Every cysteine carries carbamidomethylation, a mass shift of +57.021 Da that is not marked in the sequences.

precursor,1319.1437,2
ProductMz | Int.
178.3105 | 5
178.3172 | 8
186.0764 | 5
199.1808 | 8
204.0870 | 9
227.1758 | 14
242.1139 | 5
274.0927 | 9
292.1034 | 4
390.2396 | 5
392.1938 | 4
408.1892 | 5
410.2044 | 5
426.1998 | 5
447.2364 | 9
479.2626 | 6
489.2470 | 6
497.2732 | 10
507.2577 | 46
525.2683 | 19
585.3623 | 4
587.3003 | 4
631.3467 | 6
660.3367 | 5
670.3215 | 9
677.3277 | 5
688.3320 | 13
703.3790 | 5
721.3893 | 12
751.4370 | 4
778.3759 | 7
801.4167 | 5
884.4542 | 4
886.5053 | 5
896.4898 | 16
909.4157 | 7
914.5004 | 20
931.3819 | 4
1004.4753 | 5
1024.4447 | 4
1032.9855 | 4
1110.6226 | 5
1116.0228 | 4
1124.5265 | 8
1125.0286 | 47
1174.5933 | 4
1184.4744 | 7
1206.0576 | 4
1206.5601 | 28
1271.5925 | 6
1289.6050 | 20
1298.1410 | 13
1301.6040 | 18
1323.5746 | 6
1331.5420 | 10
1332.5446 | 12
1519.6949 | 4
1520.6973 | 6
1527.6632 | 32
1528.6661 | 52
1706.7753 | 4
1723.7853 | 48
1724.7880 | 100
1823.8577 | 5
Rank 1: LIYPSGPSVPVPVFCDMTTEGGKW [0.99]
Elemental formula: C121H181N27O35S2
Calculated mass: 2636.2655 Da
Matched intensity: 40%
Backbone bonds with an ion: 12 of 23
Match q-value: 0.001
Protein match: Microfibril-associated glycoprotein 4 (MFAP4, P55083)
Protein positions: 56-79
Organism: Homo sapiens
Neutral mass: 2636.273 Da
Order not fixed by the main ion series: P4-G6, P7-V9, P10-V11, P12-V13, T19-E20, G21-W24
Peak labels:
* 199.1808 = a2
* 227.1758 = b2
* 242.1139 = internal PSG
* 390.2396 = b3
* 426.1998 = internal PSGPS
* 447.2364 = y4
* 525.2683 = internal PSGPSV
* 631.3467 = b6
* 677.3277 = y6
* 778.3759 = y7
* 886.5053 = a9
* 896.4898 = b9-18
* 909.4157 = y8
* 914.5004 = b9
* 1024.4447 = y9
* 1110.6226 = b11
* 1116.0228 = y21-17^2
* 1124.5265 = y21^2
* 1184.4744 = y10
* 1206.0576 = y22^2
* 1331.5420 = y11
* 1332.5446 = y11+i
* 1527.6632 = y13
* 1528.6661 = y13+i
* 1723.7853 = y15

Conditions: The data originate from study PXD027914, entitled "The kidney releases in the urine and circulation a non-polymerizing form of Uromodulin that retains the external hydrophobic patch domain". Sampled organism(s): Homo sapiens. Experimental condition: method: Orbitrap Fusion Lumos, chymotrypsin digest, EThcD. The sample was digested using chymotrypsin. The method of fragmentation was HCD.